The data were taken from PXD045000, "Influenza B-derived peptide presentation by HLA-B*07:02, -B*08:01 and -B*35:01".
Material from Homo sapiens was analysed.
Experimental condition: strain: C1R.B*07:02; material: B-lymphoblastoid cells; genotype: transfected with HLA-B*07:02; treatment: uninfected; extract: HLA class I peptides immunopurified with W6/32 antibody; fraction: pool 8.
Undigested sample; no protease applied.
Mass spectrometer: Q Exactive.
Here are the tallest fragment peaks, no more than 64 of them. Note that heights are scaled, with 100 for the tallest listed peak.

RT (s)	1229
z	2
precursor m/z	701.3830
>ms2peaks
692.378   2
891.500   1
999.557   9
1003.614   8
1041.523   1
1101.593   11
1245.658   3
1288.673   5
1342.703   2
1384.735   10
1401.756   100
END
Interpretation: RPAGEPYNRKTL 90%
Modified residues: none
Chemical formula: C61H100N20O18
Monoisotopic mass: 1400.7524 Da
Precursor error: -0.7 ppm
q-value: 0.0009
From protein: Proline-rich protein 12 (PRR12, Q9ULL5)
Location: 1934-1945
Organism: Homo sapiens
Residues whose order the peaks leave open: P2-E5, P6-R9, K10-L12
Ions assigned: 692.378 (p-18(2+)); 891.500 (y7); 1041.523 (b9); 1245.658 (y11); 1401.756 (p)